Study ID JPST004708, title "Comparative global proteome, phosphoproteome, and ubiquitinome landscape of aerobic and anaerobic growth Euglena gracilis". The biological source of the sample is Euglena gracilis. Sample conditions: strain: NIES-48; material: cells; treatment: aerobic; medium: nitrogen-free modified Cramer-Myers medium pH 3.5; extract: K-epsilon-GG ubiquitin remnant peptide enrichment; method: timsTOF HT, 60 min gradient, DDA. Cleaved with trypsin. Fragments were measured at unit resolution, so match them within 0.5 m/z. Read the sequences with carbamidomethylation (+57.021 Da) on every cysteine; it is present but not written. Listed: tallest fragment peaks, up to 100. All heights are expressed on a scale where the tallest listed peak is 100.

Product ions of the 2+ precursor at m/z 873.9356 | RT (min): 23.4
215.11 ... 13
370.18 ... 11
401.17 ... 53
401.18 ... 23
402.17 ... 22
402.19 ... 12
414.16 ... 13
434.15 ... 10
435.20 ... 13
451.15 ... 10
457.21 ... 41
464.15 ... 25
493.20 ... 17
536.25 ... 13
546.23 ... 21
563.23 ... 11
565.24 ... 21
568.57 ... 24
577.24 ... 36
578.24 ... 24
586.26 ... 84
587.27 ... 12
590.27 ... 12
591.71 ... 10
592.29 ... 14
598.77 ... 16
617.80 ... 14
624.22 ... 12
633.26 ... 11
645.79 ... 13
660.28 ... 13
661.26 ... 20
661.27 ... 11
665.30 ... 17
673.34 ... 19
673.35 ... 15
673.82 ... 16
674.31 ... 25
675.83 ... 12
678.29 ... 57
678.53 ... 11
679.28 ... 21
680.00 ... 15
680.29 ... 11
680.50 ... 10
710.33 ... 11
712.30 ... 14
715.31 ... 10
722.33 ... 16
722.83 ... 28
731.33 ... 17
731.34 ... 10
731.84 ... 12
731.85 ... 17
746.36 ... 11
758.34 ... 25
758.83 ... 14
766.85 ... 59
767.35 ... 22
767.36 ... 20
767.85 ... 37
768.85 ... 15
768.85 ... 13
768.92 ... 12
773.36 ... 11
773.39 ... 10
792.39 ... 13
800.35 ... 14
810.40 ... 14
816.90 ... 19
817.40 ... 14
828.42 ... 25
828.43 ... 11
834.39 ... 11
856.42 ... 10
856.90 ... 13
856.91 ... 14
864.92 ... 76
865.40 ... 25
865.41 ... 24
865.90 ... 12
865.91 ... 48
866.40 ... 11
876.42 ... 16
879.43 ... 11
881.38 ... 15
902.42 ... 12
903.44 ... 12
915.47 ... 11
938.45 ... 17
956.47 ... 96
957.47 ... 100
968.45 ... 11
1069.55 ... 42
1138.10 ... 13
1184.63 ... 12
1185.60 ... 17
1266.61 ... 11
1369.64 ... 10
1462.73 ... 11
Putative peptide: TLADYNIQK(gg)ESTLH
Match confidence: 99%
Modifications: a diglycine remnant of ubiquitin on K9
Theoretical neutral mass: 1745.8584 Da
Precursor error: -1.0 ppm
Intensity explained: 35%
Bond coverage: 9 of 13
Protein match: Ubiquitin-ribosomal protein eL40 fusion protein (A0A7L5NVQ0)
Neutral mass: 1745.857 Da
Termini: one end was not made by the enzyme
Order not shown by the fragments: T1-L2, A3-D4, T12-H14
Labelled peaks:
370.18 y3 +TLH
457.21 y4 +S
586.26 y5 +E
828.42 y6 +K(gg)
956.47 y7 +Q
1069.55 y8 +I
592.29 y9^2+ +N
673.82 y10^2+ +Y
766.85 y12^2+ +AD
215.11 b2 +TL
401.17 b4 +AD
678.29 b6 +YN
810.40 y6-18
938.45 y7-18
546.23 b5-18
660.28 b6-18
661.26 b6-17
773.36 b7-18
902.42 b8-17
536.25 a5
864.92 precursor-18^2+
587.27 y5 iso1